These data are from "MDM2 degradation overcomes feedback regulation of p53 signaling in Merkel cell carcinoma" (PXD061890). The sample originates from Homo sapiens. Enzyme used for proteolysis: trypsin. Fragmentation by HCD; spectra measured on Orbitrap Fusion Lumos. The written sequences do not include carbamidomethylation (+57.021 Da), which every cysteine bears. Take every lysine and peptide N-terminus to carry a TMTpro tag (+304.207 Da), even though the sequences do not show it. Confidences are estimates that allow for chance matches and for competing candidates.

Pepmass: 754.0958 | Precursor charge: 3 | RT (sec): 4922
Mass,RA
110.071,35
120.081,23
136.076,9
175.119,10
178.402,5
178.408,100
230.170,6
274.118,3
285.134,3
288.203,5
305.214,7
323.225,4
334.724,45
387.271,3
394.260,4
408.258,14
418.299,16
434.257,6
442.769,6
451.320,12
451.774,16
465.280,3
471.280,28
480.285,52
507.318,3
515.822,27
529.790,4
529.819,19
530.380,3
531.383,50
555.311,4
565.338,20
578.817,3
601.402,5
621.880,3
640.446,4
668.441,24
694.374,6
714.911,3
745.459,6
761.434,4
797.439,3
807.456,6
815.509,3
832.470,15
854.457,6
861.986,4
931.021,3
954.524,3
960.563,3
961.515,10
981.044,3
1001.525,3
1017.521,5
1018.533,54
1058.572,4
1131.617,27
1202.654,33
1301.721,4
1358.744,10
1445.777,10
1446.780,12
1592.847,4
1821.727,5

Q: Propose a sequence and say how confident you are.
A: {"LIHFSGVALGEACTIVLR": "firm"}

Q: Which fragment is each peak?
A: 110.07 [Imm-H]; 120.08 [Imm-F]; 175.12 [y(1)]; 285.13 [int(HF)]; 288.20 [y(2)]; 305.21 [intact tag]; 334.72 [b(3)++]; 387.27 [y(3)]; 408.26 [b(4)++]; 418.30 [b(1)]; 442.77 [b(5)-H2O++]; 451.77 [b(5)++]; 471.28 [b(6)-H2O++]; 480.29 [b(6)++]; 529.82 [b(7)++]; 531.38 [b(2)]; 565.34 [b(8)++]; 601.40 [y(5)]; 621.88 [b(9)++]; 640.45 [a(3)]; 668.44 [b(3)]; 714.91 [b(11)++]; 761.43 [y(6)]; 815.51 [b(4)]; 832.47 [y(7)]; 961.52 [y(8)]; 1018.53 [y(9)]; 1131.62 [y(10)]; 1202.65 [y(11)]; 1301.72 [y(12)]; 1358.74 [y(13)]; 1445.78 [y(14)]; 1446.78 [y(14) iso1]; 1592.85 [y(15)]

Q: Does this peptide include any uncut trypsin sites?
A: There are none.

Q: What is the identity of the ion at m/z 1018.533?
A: m/z 1018.533 represents y(9), namely the last 9 residues (GEACTIVLR), charge 1+.

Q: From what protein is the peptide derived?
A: T-complex protein 1 subunit beta (CCT2, P78371), residues 359 to 376.